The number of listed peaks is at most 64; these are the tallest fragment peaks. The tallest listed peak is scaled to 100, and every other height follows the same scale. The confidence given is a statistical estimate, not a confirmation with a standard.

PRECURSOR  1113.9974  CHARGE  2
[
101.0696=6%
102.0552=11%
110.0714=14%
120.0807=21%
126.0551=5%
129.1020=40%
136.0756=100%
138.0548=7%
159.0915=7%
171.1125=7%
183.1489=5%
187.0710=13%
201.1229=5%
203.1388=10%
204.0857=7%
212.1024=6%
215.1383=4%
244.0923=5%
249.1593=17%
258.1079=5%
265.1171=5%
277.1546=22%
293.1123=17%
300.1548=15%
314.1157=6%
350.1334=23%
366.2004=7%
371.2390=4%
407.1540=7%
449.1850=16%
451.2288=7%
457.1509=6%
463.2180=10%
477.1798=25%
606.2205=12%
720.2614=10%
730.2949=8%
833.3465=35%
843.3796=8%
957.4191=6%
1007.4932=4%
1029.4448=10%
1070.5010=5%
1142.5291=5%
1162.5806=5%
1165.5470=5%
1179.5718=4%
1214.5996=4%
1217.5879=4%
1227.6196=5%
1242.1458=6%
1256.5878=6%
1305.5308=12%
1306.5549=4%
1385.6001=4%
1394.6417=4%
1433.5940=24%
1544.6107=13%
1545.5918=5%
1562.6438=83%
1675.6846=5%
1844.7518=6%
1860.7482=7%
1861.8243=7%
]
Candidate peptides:
1. (pyro)-QMAYENLNDKDQELGEYLA - 0.99
Modified residues: cyclisation to pyroglutamate on the N-terminus; Formula: C96H143N23O36S; Monoisotopic mass: 2225.9787 Da; Taxon: Homo sapiens; Observed mass: 2225.980 Da; Order not fixed by the main ion series: Q1-A3, N8-D11, L14-E16, L18-A19
Peak labels:
101.0696 imm. Q
102.0552 imm. E
136.0756 imm. Y
171.1125 LG internal
187.0710 GE internal
203.1388 y2+
244.0923 EN internal
249.1593 YL-CO internal
258.1079 QE internal
265.1171 YE-CO internal
277.1546 YL internal
293.1123 YE internal
300.1548 ELG internal
314.1157 b3+
350.1334 GEY internal
366.2004 y3+
407.1540 YEN internal
449.1850 a4+
463.2180 LGEY internal
477.1798 b4+
606.2205 b5+
720.2614 b6+
833.3465 b7+
1305.5308 b11+
1394.6417 y12+
1433.5940 b12+
1544.6107 b13-H2O+
1545.5918 b13-NH3+
1562.6438 b13+
1844.7518 b16-NH3+

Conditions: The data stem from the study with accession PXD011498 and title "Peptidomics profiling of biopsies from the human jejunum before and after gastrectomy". Sample origin: Homo sapiens. Sample details: material: jejunum biopsy tissue; extract: peptides, guanidine HCl homogenate, acetonitrile precipitation, HLB solid phase extraction, reduced and alkylated. Digestion enzyme: none used. Spectrometer: Q Exactive.